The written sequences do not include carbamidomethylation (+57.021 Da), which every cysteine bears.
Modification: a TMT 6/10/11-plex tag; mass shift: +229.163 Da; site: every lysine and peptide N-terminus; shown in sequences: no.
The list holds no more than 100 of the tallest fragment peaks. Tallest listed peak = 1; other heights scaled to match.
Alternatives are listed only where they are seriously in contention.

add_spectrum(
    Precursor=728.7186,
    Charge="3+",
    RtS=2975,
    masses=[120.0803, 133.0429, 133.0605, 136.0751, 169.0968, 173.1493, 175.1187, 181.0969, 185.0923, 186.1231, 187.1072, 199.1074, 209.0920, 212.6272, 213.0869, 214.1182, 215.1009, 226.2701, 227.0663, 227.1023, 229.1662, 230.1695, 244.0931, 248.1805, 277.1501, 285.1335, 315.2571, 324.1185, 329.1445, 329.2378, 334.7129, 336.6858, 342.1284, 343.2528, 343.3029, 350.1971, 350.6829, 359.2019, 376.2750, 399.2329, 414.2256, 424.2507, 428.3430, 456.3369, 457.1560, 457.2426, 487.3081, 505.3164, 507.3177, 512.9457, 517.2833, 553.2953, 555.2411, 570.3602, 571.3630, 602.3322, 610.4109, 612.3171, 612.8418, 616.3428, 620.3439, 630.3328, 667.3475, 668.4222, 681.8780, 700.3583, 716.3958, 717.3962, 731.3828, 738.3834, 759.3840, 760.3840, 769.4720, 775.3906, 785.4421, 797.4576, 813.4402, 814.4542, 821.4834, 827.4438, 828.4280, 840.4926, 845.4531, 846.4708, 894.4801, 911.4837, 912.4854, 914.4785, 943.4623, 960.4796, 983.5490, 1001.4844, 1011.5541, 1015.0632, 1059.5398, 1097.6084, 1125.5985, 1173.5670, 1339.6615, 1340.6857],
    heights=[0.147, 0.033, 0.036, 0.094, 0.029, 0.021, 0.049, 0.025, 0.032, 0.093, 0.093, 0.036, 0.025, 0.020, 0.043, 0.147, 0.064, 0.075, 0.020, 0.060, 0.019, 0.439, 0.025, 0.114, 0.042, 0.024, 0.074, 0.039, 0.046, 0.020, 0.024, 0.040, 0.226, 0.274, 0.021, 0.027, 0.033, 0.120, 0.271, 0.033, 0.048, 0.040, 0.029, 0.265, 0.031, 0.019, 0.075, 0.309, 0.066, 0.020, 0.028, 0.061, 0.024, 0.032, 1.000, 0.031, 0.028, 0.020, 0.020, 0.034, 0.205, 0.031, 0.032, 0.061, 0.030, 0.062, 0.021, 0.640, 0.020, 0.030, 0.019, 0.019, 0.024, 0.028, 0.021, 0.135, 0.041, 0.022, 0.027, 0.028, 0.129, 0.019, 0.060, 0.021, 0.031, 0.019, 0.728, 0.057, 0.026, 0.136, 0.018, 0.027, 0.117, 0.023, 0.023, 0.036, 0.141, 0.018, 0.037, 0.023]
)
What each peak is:
  571.3630 b3
  912.4854 b6
  717.3962 y4
  230.1695 intact tag
  505.3164 y2
  343.2528 b1
  376.2750 y1
  456.3369 b2
  342.1284 int(DPE)
  620.3439 y3
  214.1182 int(VN)
  1125.5985 b8
  960.4796 y6
  797.4576 b5
  828.4280 y5-NH3
  359.2019 y4++
  1011.5541 b7
  186.1231 int(VN-CO)
  187.1072 int(DV-CO)
  487.3081 y2-H2O
  315.2571 a1
  215.1009 int(DV)
  668.4222 b4
  227.1023 int(PE)
  845.4531 y5
  414.2256 y5-H2O++
  329.1445 int(DVN)
  213.0869 int(DP)
  324.1185 int(DPE-H2O)
  199.1074 int(PE-CO)
  1097.6084 a8
  185.0923 int(DP-CO)
  894.4801 b6-H2O
  602.3322 y3-H2O
  457.1560 int(DPED)
  428.3430 a2
  827.4438 y5-H2O
  350.1971 y4-H2O++
  943.4623 y6-NH3
  244.0931 int(DQ)
  209.0920 int(PE-H2O)
  555.2411 int(PEDVN)
  1059.5398 y7
Suggested sequence: LLDPEDVNVDQPDEK (0.99)
Calculated mass: 2183.1363 Da | Explained intensity: 77% | Source protein: Spectrin beta chain, non-erythrocytic 2 (SPTBN2, O15020) | Neutral mass: 2183.134 Da | Residues the ladder does not order: none

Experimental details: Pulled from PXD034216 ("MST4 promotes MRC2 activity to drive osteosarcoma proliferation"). The sample material stems from Homo sapiens. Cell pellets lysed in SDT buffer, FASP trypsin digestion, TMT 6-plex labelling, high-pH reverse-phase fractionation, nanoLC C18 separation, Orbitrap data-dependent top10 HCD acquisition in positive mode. Recorded for this sample: strain: SaOS-2; material: osteosarcoma cells; tmt mix: MST4 overexpression and empty vector control, three replicates each. Cleavage enzyme: trypsin. Instrument = Orbitrap Fusion; fragmentation = HCD.